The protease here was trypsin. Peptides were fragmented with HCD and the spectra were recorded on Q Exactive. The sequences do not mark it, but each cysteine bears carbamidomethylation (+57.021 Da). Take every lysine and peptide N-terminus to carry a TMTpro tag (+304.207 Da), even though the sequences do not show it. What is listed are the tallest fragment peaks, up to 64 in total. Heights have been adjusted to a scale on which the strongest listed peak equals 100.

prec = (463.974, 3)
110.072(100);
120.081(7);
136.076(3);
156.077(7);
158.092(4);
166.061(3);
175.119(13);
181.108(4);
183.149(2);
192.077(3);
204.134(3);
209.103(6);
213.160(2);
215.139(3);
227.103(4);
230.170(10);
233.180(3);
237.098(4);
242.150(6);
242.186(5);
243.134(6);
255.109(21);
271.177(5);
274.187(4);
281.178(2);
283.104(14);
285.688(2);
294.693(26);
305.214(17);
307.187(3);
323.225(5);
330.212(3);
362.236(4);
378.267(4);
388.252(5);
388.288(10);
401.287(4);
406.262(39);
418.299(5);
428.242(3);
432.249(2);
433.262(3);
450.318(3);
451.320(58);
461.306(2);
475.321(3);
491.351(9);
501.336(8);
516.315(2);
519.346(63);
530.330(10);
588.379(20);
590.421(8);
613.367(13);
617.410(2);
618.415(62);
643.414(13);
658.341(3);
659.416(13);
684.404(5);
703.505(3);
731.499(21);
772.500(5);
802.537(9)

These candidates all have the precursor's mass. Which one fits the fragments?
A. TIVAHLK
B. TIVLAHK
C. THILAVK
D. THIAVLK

Option B, TIVLAHK. Ion matches (b and y): 5 for A, 11 for B, 2 for C and 2 for D.

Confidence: 0.99
Fragment ions:
mz,ion
110.072,imm H
181.108,int(AH-CO)
209.103,int(AH)
213.160,int(IV)
294.693,y2++
305.214,whole tag
330.212,y3++
378.267,a1
406.262,b1
451.320,y1
491.351,a2
501.336,b2-H2O
519.346,b2
588.379,y2
590.421,a3
618.415,b3
659.416,y3
703.505,a4
731.499,b4
772.500,y4
802.537,b5